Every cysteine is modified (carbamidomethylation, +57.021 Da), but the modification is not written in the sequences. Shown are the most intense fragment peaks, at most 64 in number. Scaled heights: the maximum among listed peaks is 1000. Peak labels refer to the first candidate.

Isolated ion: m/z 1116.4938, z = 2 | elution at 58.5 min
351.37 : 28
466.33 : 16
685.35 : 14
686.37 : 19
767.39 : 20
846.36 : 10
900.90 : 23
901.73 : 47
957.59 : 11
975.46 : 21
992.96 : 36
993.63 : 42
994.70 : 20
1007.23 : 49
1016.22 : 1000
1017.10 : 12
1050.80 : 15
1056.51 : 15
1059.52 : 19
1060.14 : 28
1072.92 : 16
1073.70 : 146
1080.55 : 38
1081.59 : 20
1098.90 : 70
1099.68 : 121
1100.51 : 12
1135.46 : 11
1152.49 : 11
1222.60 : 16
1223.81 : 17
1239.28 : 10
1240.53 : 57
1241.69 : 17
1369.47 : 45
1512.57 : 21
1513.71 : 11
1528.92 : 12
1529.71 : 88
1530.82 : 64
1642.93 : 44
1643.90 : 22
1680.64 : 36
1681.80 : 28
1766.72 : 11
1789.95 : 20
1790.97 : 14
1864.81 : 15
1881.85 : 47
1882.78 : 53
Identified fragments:
- y3, 351.37
- y4, 466.33
- b9-NH3, 975.46
- y9, 993.63
- y9 M+1, 994.70
- y18-H2O++, 1007.23
- y18++, 1016.22
- y10, 1080.55
- y10 M+1, 1081.59
- b10, 1152.49
- y11, 1240.53
- y11 M+1, 1241.69
- y13-NH3, 1512.57
- y13-NH3 M+1, 1513.71
- y13, 1529.71
- y13 M+1, 1530.82
- y14, 1642.93
- y14 M+1, 1643.90
- y15, 1789.95
- y15 M+1, 1790.97
- b17, 1881.85
- b17 M+1, 1882.78
Best candidate: NSPGSFICECSPESTLDPTK(+6.02)
Probability correct: 99%
Share of listed intensity explained: 67% | Bond coverage: 9 of 19 | Source protein: Fibrillin-1 (Fbn1, Q61554) | Precursor neutral mass: 2230.973 Da | Stretches of unproven order: N1-S2, P3-S5, C8-E9, P12-L16, P18-K20

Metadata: The specimen is from Mus musculus. The sample: strain: TtT/GF; material: cultured cells; silac mix: vehicle (light) and TGFβ (heavy); fraction: fraction 2. enzyme=trypsin. Instrument | LTQ Orbitrap. Low-resolution MS/MS; allow 0.5 m/z on fragment masses.